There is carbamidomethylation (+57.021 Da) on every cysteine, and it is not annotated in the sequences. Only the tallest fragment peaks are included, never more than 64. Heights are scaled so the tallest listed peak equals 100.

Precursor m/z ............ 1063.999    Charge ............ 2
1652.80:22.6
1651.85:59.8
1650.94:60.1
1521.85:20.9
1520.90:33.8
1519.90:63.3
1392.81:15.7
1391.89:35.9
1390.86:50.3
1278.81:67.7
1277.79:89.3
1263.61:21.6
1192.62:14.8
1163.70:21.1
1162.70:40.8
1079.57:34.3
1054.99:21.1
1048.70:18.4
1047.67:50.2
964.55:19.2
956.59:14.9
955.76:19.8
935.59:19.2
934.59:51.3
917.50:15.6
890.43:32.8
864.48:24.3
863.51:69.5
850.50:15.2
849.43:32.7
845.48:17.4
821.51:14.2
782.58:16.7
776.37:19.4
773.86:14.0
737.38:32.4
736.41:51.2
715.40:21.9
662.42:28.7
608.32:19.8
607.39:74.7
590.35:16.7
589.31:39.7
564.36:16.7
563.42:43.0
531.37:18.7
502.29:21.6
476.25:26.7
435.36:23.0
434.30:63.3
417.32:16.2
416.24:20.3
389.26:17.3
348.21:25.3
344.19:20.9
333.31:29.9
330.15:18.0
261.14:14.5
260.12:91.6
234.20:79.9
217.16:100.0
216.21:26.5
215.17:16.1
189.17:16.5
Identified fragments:
234.20: y2
333.31: y3
434.30: y4
563.42: y5
662.42: y6
776.37: y7
863.51: y8
934.59: y9
1047.67: y10
1162.70: y11
1277.79: y12
1390.86: y13
1519.90: y14
1650.94: y15
890.43: y16++
955.76: y17++
217.16: b2
348.21: b3
476.25: b4
607.39: b5
736.41: b6
849.43: b7
964.55: b8
1079.57: b9
1192.62: b10
1263.61: b11
782.58: b14++
216.21: y2-H2O
845.48: y8-H2O
917.50: y9-NH3
330.15: b3-H2O
589.31: b5-H2O
189.17: a2
821.51: a7
435.36: y4 isotope
564.36: y5 isotope
608.32: b5 isotope
850.50: b7 isotope
864.48: y8 isotope
935.59: y9 isotope
1048.70: y10 isotope
1163.70: y11 isotope
1278.81: y12 isotope
1391.89: y13 isotope
1520.90: y14 isotope
1651.85: y15 isotope
Match: SEMKMEIDDLASNVETVSK via the M+1 peak
ID confidence: 0.85
Formula: C87H148N22O35S2; Calculated monoisotopic mass: 2124.9919 Da; Intensity explained: 80%; Source protein: Myosin-2 (MYH2, Q9UKX2); Neutral mass: 2125.983 Da (M+1 peak); Stretches of unproven order: S1-E2, S18-K19

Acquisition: Taxon: Homo sapiens. Sample conditions: material: skeletal muscle biopsy; clinical group: healthy (no neuromuscular disorder); extract: whole tissue protein lysate, tryptic digest. The peptides result from digestion with trypsin. For these measurements the instrument was Orbitrap Fusion Lumos and fragmentation was done by HCD. Expect fragment mass errors of up to 0.5 m/z.